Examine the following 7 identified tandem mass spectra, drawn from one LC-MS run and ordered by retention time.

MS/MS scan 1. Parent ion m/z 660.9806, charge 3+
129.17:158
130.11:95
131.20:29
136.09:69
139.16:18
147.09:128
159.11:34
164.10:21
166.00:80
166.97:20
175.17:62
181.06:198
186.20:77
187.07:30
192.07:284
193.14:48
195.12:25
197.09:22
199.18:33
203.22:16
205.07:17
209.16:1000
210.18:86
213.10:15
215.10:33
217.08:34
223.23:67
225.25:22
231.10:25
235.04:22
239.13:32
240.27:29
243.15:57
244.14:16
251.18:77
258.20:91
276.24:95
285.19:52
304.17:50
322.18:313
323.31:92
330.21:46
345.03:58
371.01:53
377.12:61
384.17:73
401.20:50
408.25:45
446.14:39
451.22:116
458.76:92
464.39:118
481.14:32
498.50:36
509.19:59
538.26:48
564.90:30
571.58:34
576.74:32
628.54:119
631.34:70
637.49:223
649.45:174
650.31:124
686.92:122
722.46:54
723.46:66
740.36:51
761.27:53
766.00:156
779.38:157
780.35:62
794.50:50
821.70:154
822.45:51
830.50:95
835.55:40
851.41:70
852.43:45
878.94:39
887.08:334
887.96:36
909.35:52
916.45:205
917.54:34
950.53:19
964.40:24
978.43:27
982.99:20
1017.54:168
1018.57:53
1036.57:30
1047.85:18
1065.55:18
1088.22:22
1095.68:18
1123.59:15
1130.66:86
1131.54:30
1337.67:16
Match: AHLESAGGQLTHEGQ(deam)STEK
Confidence in the match: 95%
Close rivals: -
From protein: DNA protection during starvation protein (dps, A0R692)
Location: 154-172
Neutral mass: 1979.920 Da
Residues the ladder does not order: G14-Q15, S16-T17
What each peak is: 129.17 = y1-H2O, 147.09 = y1, 181.06 = a2, 192.07 = b2-NH3, 209.16 = b2, 258.20 = y2-H2O, 276.24 = y2, 304.17 = b3-H2O, 322.18 = b3, 451.22 = b4, 458.76 = y8++, 464.39 = y4, 509.19 = y9++, 538.26 = b5, 637.49 = y18+++, 649.45 = y12-H2O++, 650.31 = y6, 686.92 = y13++, 722.46 = y14++, 723.46 = b8, 766.00 = y15++, 779.38 = y7, 780.35 = y7 13C, 830.50 = y16++, 851.41 = b9, 852.43 = b9 13C, 887.08 = y17++, 916.45 = y8, 917.54 = y8 13C, 1017.54 = y9, 1018.57 = y9 13C, 1065.55 = b11, 1130.66 = y10, 1131.54 = y10 13C

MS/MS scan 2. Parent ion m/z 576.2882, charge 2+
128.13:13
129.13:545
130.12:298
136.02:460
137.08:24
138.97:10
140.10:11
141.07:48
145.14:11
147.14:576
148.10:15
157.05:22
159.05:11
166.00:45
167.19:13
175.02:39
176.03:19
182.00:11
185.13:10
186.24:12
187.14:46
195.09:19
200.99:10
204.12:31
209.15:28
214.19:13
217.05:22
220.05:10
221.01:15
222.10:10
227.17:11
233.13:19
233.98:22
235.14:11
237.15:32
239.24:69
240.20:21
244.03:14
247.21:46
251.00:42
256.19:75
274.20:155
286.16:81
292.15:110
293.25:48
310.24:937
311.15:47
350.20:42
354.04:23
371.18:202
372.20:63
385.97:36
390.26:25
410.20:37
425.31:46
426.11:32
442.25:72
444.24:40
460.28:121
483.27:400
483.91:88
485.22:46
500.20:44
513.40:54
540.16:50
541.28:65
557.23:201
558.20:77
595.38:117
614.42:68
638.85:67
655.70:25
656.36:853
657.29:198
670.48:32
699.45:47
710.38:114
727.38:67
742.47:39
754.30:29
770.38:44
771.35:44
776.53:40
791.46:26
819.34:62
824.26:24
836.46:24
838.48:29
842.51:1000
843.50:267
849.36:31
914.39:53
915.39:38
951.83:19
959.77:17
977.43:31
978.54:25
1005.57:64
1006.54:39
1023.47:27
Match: ADVRN(deam)GIDYK
Confidence in the match: 99%
Close rivals: -
From protein: Adenosylhomocysteinase (ahcY, A4ZHR8)
Location: 6-15
Neutral mass: 1150.562 Da
Residues the ladder does not order: A1-D2
What each peak is: 129.13 = y1-H2O, 136.02 = immonium Y, 147.14 = y1, 187.14 = b2, 286.16 = b3, 292.15 = y2-H2O, 310.24 = y2, 442.25 = b4, 483.27 = y8++, 557.23 = b5, 558.20 = b5 13C, 595.38 = y5, 614.42 = b6, 699.45 = a7, 710.38 = y6, 727.38 = b7, 842.51 = b8, 843.50 = b8 13C, 1005.57 = b9, 1006.54 = b9 13C

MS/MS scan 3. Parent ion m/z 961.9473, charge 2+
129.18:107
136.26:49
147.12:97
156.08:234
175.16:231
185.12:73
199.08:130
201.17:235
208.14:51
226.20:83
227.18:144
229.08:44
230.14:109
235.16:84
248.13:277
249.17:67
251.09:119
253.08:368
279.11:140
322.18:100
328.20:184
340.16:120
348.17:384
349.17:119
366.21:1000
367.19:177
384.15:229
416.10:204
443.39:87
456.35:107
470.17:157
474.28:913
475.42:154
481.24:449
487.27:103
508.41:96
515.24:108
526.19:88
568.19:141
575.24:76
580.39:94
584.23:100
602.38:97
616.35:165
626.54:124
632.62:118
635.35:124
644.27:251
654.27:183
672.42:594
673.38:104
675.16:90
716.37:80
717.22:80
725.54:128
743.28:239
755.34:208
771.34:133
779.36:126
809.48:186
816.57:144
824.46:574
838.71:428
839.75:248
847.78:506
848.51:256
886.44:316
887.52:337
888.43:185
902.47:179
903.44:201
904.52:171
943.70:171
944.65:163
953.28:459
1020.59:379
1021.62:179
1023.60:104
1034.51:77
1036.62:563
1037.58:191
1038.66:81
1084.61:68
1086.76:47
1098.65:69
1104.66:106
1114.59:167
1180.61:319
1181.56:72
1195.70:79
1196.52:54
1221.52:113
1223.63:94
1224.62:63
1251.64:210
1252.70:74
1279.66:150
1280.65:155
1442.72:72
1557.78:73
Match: DIHN(deam)YVEQNHPTPETK
Confidence in the match: 99%
Close rivals: -
From protein: Aconitate hydratase A (acnA, A0QX20)
Location: 395-410
Neutral mass: 1921.880 Da
Residues the ladder does not order: D1-I2, E7-N9, P13-E14
What each peak is: 129.18 = y1-H2O, 136.26 = immonium Y, 147.12 = y1, 201.17 = a2, 229.08 = b2, 230.14 = y2-H2O, 248.13 = y2, 348.17 = b3-H2O, 366.21 = b3, 367.19 = b3 13C, 474.28 = y4, 475.42 = y4 13C, 481.24 = b4, 575.24 = y5, 616.35 = a5, 644.27 = b5, 672.42 = y6, 673.38 = y6 13C, 743.28 = b6, 779.36 = y13++, 809.48 = y7, 847.78 = y14++, 953.28 = p-H2O++, 1034.51 = y9-NH3, 1114.59 = b9, 1180.61 = y10, 1181.56 = y10 13C, 1251.64 = b10, 1252.70 = b10 13C, 1279.66 = y11, 1442.72 = y12, 1557.78 = y13

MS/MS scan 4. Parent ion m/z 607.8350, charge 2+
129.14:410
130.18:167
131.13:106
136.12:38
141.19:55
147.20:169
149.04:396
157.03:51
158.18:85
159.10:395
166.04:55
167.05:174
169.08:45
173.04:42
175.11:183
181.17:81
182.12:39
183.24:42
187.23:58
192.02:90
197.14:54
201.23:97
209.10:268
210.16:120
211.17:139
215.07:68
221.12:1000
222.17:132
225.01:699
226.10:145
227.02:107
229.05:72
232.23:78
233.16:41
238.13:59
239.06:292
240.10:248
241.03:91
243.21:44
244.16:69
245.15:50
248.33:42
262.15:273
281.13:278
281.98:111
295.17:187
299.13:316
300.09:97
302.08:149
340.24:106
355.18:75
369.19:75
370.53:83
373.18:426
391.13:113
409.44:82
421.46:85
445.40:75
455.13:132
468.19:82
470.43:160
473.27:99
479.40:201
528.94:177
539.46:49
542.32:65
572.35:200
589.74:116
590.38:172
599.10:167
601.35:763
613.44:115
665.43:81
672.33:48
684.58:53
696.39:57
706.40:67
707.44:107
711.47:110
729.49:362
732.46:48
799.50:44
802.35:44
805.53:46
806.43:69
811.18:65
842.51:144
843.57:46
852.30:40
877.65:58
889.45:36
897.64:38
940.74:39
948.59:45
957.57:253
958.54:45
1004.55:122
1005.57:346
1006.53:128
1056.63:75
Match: ASVN(deam)IKPLEDK
Confidence in the match: 99%
Close rivals: -
From protein: Co-chaperonin GroES (groES, A0QSS3)
Location: 2-12
Neutral mass: 1213.655 Da
Residues the ladder does not order: none
What each peak is: 129.14 = y1-H2O, 141.19 = b2-H2O, 147.20 = y1, 159.10 = b2, 244.16 = y2-H2O, 262.15 = y2, 355.18 = b4-H2O, 373.18 = b4, 391.13 = y3, 479.40 = y8++, 528.94 = y9++, 572.35 = y10++, 599.10 = p-H2O++, 601.35 = y5, 711.47 = b7, 729.49 = y6, 806.43 = b8-H2O, 842.51 = y7, 843.57 = y7 13C, 957.57 = y8, 958.54 = y8 13C, 1056.63 = y9

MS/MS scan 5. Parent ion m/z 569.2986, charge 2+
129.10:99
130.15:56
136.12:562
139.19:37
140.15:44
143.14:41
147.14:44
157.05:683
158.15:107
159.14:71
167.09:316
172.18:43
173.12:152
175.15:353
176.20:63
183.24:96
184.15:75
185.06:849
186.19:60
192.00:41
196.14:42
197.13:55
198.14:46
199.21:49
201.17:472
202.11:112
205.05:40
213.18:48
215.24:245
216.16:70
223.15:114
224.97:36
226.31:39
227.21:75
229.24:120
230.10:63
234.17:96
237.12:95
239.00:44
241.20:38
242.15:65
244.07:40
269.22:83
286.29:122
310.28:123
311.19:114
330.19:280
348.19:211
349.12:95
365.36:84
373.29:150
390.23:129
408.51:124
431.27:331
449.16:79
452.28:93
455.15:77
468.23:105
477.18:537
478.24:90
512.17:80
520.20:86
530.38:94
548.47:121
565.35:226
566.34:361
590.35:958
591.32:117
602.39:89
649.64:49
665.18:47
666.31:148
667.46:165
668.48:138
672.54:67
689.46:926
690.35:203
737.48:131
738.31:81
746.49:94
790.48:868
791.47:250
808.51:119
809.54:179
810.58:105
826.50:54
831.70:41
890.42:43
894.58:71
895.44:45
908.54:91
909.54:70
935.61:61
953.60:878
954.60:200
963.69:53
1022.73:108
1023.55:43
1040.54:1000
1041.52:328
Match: PSYTVLSSQR
Confidence in the match: 99%
Close rivals: -
From protein: dTDP-4-dehydrorhamnose reductase (rmlD, A0QTF8)
Location: 282-291
Neutral mass: 1136.583 Da
Residues the ladder does not order: S8-Q9
What each peak is: 136.12 = immonium Y, 157.05 = a2 or y1-H2O, 167.09 = b2-H2O, 175.15 = y1, 185.06 = b2, 330.19 = b3-H2O, 348.19 = b3, 390.23 = y3, 431.27 = b4-H2O, 449.16 = b4, 477.18 = y4, 478.24 = y4 13C, 530.38 = b5-H2O, 590.35 = y5, 591.32 = y5 13C, 689.46 = y6, 690.35 = y6 13C, 790.48 = y7, 791.47 = y7 13C, 953.60 = y8, 954.60 = y8 13C, 1040.54 = y9, 1041.52 = y9 13C

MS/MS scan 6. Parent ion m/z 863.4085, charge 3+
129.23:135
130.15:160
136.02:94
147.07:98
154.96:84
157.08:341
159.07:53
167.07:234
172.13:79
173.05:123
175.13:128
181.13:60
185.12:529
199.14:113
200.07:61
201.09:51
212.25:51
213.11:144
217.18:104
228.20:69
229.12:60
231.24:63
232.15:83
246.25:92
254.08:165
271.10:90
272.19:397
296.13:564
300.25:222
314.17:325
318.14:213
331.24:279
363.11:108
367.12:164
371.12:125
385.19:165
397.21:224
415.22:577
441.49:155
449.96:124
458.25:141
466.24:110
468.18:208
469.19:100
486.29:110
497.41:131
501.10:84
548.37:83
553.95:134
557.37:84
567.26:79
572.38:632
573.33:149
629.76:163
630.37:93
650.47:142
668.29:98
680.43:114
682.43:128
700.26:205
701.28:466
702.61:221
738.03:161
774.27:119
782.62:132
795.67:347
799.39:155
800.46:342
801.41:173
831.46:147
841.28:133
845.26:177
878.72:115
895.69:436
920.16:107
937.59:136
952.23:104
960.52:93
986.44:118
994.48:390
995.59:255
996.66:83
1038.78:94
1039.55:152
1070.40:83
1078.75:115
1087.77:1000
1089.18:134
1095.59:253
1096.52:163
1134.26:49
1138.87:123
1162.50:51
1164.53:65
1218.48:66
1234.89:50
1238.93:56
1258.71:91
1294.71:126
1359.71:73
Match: PSETPSSITVDDTYTGHVEPGTAAR
Confidence in the match: 99%
Close rivals: -
Neutral mass: 2587.204 Da
Residues the ladder does not order: P1-S2, P5-S7, P20-T22
What each peak is: 136.02 = immonium Y, 157.08 = a2, 159.07 = y3++, 167.07 = b2-H2O, 175.13 = y1, 185.12 = b2, 228.20 = y2-H2O, 246.25 = y2, 296.13 = b3-H2O, 314.17 = b3, 397.21 = b4-H2O, 415.22 = b4, 458.25 = y5-NH3, 548.37 = y11++, 572.38 = y6, 573.33 = y6 13C, 629.76 = y12++, 668.29 = b7-H2O, 680.43 = y13++, 701.28 = y7, 738.03 = y14++, 795.67 = y15++, 799.39 = b8, 800.46 = y8, 801.41 = y8 13C, 845.26 = y16++, 895.69 = y17++, 937.59 = y9, 952.23 = y18++, 994.48 = y10, 1087.77 = y21++, 1095.59 = y11, 1258.71 = y12, 1359.71 = y13

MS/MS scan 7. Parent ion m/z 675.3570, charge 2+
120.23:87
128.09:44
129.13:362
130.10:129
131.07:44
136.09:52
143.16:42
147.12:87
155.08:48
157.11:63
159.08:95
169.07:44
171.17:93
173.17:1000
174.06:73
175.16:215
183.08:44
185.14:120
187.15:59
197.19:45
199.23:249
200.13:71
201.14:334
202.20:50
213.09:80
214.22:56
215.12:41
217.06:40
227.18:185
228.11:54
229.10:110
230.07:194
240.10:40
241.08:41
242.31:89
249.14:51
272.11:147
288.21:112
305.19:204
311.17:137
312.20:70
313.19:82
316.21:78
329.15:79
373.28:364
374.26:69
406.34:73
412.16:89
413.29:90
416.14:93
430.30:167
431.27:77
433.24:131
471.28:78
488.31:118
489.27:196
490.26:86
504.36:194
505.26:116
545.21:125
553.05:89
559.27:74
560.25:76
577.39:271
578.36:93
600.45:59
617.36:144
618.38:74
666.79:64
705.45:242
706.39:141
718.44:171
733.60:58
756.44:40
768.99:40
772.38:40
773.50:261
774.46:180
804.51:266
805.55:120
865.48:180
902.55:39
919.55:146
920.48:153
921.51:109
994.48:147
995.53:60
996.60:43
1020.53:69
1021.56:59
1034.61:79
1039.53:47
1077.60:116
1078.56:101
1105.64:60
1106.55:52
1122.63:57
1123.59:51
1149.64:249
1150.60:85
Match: TVN(deam)NFVGLAQGTK
Confidence in the match: 95%
Close rivals: -
From protein: Peptidyl-prolyl cis-trans isomerase (MSMEG_0024, A0QNF6)
Location: 31-43
Neutral mass: 1348.699 Da
Residues the ladder does not order: T1-V2, V6-G7, G11-T12
What each peak is: 120.23 = immonium F, 129.13 = y1-H2O, 147.12 = y1, 173.17 = a2, 183.08 = b2-H2O, 201.14 = b2, 288.21 = a3 or y3-NH3, 305.19 = y3, 316.21 = b3, 412.16 = b4-H2O, 413.29 = b4-NH3, 430.30 = b4, 433.24 = y4, 504.36 = y5, 559.27 = b5-H2O, 560.25 = b5-NH3, 577.39 = b5, 578.36 = b5 13C, 600.45 = y6-NH3, 617.36 = y6, 618.38 = y6 13C, 705.45 = a7, 756.44 = y8-NH3, 773.50 = y8, 902.55 = y9-H2O, 920.48 = y9, 921.51 = y9 13C, 1034.61 = y10, 1149.64 = y11, 1150.60 = y11 13C

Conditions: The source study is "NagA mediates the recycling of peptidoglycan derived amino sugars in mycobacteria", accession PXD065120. Source species: Mycolicibacterium smegmatis. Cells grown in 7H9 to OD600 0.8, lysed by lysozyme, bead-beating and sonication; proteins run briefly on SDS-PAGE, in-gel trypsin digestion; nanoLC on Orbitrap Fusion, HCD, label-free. Conditions of this sample: material: whole cells; medium: Middlebrook 7H9; time: mid-exponential phase (OD600 0.8); genotype: wild type. Digestion of the proteins employed trypsin. These spectra were measured on Orbitrap Fusion. Fragment masses are of low resolution, good to about 0.5 m/z.